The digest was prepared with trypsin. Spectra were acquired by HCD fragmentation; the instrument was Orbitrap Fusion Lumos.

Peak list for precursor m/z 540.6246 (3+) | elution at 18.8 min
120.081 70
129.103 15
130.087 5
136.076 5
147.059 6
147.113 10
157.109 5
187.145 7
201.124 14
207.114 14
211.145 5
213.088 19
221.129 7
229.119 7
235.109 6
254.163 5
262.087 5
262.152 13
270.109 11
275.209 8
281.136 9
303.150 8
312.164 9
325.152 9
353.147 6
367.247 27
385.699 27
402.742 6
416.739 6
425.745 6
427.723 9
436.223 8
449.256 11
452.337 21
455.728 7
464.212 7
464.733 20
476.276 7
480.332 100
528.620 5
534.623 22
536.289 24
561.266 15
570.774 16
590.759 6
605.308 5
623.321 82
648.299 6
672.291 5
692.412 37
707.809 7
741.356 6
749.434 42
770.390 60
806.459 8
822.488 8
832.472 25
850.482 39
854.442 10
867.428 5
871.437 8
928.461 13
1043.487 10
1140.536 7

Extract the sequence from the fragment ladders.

Since the precursor at m/z 540.6246 has charge 3+, its neutral mass is 1618.852 Da.

From the C-terminus, the y series, with water plus one proton (19.018) as its origin:
y1 147.113: +128.095 = K
y2 275.209: +128.096 = K
y ion 449.256: +174.047 = maybe S + S
y ion 536.289: +87.033 = S
y ion 623.321: +87.032 = S
y ion 770.390: +147.069 = F
y ion 871.437: +101.047 = T
y ion 928.461: +57.024 = G
y ion 1043.487: +115.026 = D
y ion 1140.536: +97.049 = P
Step from the final y ion to the whole peptide (MH+): 479.32 = unidentified residues

b ions, from the N-terminus, starting at a proton (1.007):
b2 254.163: +253.156 = tentatively P + R, order unknown
b3 367.247: +113.084 = L/I
b4 480.332: +113.085 = L/I
b6 692.412: +212.080 = tentatively D + P, order unknown
b7 749.434: +57.022 = G
b8 850.482: +101.048 = T

So far the sequence reads <253.156>LLPDGTFSS<174.047>KK, with masses in place of the unread parts. L is written for L/I.

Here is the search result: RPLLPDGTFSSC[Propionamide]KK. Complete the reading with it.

RP weighs 253.154, for the gap of 253.156.
C[Propionamide] weighs 174.046, for the gap of 174.047.
Whole peptide: calculated 1618.850 Da, measured 1618.852.

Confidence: fairly high
Assigned peaks: b4 480.332; y5 623.321; immonium F 120.081; y6 770.390; b7 749.434; b8 850.482; b6 692.412; y6^2 385.699; b3 367.247; b8-H2O 832.472; y4 536.289; parent-H2O^3 534.623; a4 452.337; y8^2 464.733; PD internal 213.088; y10^2 570.774; y1-H2O 129.103; FS-CO internal 207.114; y8 928.461; PDG internal 270.109; y3 449.256; y9 1043.487; y1 147.113; y5^2 312.164; C[Propionamide]K internal 303.150; y2 275.209; y7^2 436.223; y7 871.437; a8 822.488; y8-H2O^2 455.728; y10 1140.536; b8-H2O^2 416.739; FS internal 235.109; b8^2 425.745; PL internal 211.145; b2 254.163; y1-NH3 130.087; SC[Propionamide] internal 262.087; y5-H2O 605.308